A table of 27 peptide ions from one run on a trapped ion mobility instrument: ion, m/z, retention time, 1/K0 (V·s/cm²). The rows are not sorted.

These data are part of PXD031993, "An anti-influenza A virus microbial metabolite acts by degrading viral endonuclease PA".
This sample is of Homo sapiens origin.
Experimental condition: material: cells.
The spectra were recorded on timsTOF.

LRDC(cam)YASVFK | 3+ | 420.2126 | 28.4 min | 0.768
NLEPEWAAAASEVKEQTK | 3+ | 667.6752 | 46.7 min | 0.972
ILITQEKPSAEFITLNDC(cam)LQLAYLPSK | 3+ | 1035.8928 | 78.9 min | 1.079
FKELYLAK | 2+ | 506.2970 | 26.7 min | 0.876
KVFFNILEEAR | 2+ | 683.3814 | 55.8 min | 1.018
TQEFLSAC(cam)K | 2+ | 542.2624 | 21.7 min | 0.870
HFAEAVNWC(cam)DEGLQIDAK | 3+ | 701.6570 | 51.7 min | 0.883
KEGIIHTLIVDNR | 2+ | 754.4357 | 31.2 min | 1.039
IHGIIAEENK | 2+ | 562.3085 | 13.6 min | 0.900
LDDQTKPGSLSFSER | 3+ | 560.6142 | 25.0 min | 0.807
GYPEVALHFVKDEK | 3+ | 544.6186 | 41.1 min | 0.854
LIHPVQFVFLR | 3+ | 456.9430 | 64.5 min | 0.802
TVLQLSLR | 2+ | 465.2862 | 46.7 min | 0.844
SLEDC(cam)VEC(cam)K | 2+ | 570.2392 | 16.7 min | 0.886
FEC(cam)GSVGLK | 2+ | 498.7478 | 23.2 min | 0.851
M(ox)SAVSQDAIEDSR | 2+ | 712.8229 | 15.8 min | 0.986
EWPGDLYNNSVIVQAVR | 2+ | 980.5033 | 71.2 min | 1.145
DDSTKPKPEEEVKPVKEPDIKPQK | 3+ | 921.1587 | 14.1 min | 1.014
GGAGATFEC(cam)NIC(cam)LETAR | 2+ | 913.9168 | 44.7 min | 1.112
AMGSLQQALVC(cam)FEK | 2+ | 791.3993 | 65.4 min | 1.052
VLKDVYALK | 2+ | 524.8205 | 25.6 min | 0.898
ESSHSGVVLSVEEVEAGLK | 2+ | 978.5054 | 56.7 min | 1.178
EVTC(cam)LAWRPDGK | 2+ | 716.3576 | 32.7 min | 0.994
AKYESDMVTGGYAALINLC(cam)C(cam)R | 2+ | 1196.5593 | 64.1 min | 1.304
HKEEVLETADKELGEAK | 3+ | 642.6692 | 22.5 min | 0.935
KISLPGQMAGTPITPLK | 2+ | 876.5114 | 51.9 min | 1.134
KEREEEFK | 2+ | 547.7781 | 6.6 min | 0.884